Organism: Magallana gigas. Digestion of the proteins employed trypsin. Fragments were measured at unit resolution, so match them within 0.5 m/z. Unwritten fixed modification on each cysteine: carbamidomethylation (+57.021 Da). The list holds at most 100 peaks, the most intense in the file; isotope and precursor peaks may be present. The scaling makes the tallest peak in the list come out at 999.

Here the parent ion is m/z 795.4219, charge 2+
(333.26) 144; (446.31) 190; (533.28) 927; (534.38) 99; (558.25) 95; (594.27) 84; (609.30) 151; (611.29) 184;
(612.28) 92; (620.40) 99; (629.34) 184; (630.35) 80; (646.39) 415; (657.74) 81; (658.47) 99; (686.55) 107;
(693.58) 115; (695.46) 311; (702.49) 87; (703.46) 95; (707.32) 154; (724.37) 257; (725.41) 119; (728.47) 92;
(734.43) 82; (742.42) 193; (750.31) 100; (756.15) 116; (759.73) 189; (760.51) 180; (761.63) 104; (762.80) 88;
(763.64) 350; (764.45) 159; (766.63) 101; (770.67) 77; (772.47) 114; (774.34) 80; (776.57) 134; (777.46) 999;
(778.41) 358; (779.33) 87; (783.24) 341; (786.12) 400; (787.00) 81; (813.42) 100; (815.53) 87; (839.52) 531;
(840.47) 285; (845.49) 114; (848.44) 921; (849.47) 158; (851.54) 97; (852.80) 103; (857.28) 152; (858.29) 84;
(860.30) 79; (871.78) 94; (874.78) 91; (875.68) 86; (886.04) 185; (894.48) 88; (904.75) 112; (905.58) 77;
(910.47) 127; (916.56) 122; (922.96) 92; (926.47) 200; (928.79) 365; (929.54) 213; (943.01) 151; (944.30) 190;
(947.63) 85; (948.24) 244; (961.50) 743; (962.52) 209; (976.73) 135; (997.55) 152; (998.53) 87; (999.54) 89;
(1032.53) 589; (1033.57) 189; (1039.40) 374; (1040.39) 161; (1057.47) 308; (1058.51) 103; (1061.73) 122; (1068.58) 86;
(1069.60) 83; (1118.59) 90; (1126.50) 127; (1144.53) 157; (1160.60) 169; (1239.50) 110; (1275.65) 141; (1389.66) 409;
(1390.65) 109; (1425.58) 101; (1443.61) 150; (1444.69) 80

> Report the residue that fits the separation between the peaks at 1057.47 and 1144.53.
The interval measures 87.06 and matches serine (S), residue mass 87.03.

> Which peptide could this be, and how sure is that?
TVNDQALAMLSLWK
Match confidence: firm

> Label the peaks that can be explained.
333.26 (y2) | 446.31 (y3) | 533.28 (y4) | 534.38 (y4 isotope) | 558.25 (b5) | 611.29 (b6-H2O) | 629.34 (b6 or y5-NH3) | 646.39 (y5) | 695.46 (y12++) | 724.37 (b7-H2O) | 725.41 (b7-H2O isotope) | 742.42 (b7) | 777.46 (y6) | 778.41 (y6 isotope) | 786.12 (p-H2O++) | 813.42 (b8) | 848.44 (y7) | 849.47 (y7 isotope) | 926.47 (b9-H2O) | 961.50 (y8) | 962.52 (y8 isotope) | 1032.53 (y9) | 1033.57 (y9 isotope) | 1039.40 (b10-H2O) | 1040.39 (b10-H2O isotope) | 1057.47 (b10) | 1058.51 (b10 isotope) | 1126.50 (b11-H2O) | 1144.53 (b11) | 1160.60 (y10) | 1275.65 (y11) | 1389.66 (y12) | 1390.65 (y12 isotope) | 1443.61 (b13) | 1444.69 (b13 isotope)

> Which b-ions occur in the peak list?
b5, b7, b8, b10, b11 and b13.

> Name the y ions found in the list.
y2, y3, y4, y5, y6, y7, y8, y9, y10, y11 and y12.